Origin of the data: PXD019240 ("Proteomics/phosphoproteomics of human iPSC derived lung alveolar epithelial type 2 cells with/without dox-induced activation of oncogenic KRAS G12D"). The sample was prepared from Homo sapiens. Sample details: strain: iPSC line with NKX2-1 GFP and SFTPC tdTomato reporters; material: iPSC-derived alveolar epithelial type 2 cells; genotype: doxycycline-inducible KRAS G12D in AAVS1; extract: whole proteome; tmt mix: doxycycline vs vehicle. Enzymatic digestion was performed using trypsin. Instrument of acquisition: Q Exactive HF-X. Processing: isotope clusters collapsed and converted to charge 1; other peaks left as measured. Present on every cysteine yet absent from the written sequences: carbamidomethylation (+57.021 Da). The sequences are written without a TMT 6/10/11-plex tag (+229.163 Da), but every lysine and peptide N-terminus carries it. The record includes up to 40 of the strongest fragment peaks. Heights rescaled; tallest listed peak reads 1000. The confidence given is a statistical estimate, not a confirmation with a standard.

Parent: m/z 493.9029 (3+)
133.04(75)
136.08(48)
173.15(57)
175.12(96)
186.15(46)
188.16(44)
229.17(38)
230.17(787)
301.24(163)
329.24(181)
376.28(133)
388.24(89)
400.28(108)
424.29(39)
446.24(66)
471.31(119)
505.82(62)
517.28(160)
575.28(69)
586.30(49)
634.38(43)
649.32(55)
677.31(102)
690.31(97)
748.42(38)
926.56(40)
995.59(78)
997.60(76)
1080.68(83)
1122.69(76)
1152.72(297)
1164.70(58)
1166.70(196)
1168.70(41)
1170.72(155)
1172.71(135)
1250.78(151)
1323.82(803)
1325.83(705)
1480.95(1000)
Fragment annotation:
| m/z | ion |
|---|---|
| 133.04 | imm C(cam) |
| 175.12 | y_1 |
| 230.17 | cleaved tag |
| 388.24 | b_2 |
| 446.24 | y_4 |
| 517.28 | b_3 |
| 575.28 | y_5 |
| 649.32 | a_4 |
| 677.31 | b_4 |
| 690.31 | y_6 |
Top hit: SAECIDEAAER
Match confidence: good
Modifications: only the fixed ones
Formula: C56[13C]4H99N16[15N]O24S
Monoisotopic mass: 1478.6874 Da
Mass error: -0.4 ppm
Protein: Xaa-Arg dipeptidase (PM20D2, Q8IYS1)
Taxon: Homo sapiens
Residues the ladder does not order: S1-A2, A8-E10